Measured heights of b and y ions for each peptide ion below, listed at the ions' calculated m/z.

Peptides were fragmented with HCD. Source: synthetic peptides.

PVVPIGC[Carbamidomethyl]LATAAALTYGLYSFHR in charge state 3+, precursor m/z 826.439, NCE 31
175.119; 100 y1
197.128; 999 b2
296.197; 539 b3
312.178; 58 y2
355.174; 16 y5(2+)
393.250; 17 b4
440.227; 42 y7(2+)
459.246; 60 y3
506.334; 35 b5
521.759; 88 y8(2+)
546.278; 141 y4
572.283; 77 y9(2+)
628.825; 27 y10(2+)
709.342; 205 y5
723.386; 61 b7
822.426; 120 y6
836.470; 44 b8
879.447; 516 y7
907.507; 65 b9
986.491; 98 y18(2+)
1008.555; 50 b10
1042.510; 362 y8
1043.033; 34 y19(2+)
1079.592; 54 b11
1091.559; 824 y20(2+)
1141.094; 92 y21(2+)
1143.558; 458 y9
1150.629; 62 b12
1221.666; 93 b13
1256.642; 174 y10
1327.679; 164 y11
1398.716; 139 y12
1469.754; 68 y13
1570.801; 61 y14
1641.838; 55 y15

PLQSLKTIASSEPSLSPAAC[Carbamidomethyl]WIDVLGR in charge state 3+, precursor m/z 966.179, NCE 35
175.119; 219 y1
211.144; 184 b2
232.140; 107 y2
280.164; 183 y5(2+)
339.203; 254 b3
345.224; 181 y3
426.235; 121 b4
444.293; 322 y4
539.319; 104 b5
559.320; 184 y5
628.348; 64 b12(2+)
629.324; 216 y11(2+)
667.414; 79 b6
672.404; 168 y6
676.875; 66 b13(2+)
768.461; 112 b7
821.424; 60 y15(2+)
858.483; 219 y7
952.583; 114 b9
1018.514; 271 y8
1039.615; 76 b10
1089.551; 269 y9
1126.647; 57 b11
1160.588; 161 y10
1255.689; 213 b12
1257.641; 999 y11
1344.673; 420 y12
1641.842; 90 y15

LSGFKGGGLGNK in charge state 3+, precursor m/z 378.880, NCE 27
147.113; 76 y1
201.123; 76 b2
216.134; 4 y4(2+)
258.145; 1 b3
261.156; 48 y2
273.156; 1 y6(2+)
318.177; 78 y3
365.714; 195 y8(2+)
431.261; 17 y4
439.248; 80 y9(2+)
467.759; 297 y10(2+)
488.283; 25 y5
494.764; 3 b11(2+)
511.275; 999 y11(2+)
545.304; 57 y6
590.330; 3 b6
602.326; 478 y7
704.373; 34 b8
730.421; 121 y8
934.510; 1 y10

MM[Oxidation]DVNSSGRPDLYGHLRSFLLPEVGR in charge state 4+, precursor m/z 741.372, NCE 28
175.119; 30 y1
279.083; 153 b2
279.156; 37 y5(2+)
331.209; 49 y3
394.110; 131 b3
493.179; 36 b4
497.708; 10 b9(2+)
557.304; 42 y5
597.271; 10 b16(3+)
712.412; 55 y12(2+)
740.923; 33 y13(2+)
757.078; 87 y20(3+)
786.089; 167 y21(3+)
822.454; 14 y14(2+)
824.103; 503 y22(3+)
857.126; 296 y23(3+)
878.996; 77 y15(2+)
895.468; 999 y24(3+)
936.510; 14 y16(2+)
944.480; 231 y25(3+)
985.036; 48 y17(2+)
1178.630; 14 y21(2+)